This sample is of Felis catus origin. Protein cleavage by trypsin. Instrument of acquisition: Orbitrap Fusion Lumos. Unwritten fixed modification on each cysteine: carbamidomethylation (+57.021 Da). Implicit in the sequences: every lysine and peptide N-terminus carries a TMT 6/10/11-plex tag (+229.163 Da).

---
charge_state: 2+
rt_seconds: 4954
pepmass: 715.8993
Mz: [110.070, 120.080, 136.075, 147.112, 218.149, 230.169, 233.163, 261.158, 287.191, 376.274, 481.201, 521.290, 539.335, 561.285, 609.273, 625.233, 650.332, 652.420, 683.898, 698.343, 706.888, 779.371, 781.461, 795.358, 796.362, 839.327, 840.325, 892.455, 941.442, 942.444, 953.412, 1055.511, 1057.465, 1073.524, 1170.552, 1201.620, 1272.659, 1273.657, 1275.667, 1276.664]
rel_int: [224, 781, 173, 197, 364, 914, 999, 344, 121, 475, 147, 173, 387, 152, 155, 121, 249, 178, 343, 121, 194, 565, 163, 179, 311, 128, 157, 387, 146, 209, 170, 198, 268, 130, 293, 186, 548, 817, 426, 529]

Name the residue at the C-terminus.
That is lysine (K).

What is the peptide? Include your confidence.
1) GSFEEIYK: confident, 99%

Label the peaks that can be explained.
120.080 = imm F, 136.075 = imm Y, 230.169 = cleaved tag, 287.191 = b1, 376.274 = y1, 521.290 = b3, 539.335 = y2, 650.332 = b4, 652.420 = y3, 706.888 = parent-H2O++, 779.371 = b5, 781.461 = y4, 892.455 = b6, 1055.511 = b7

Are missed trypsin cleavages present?
None.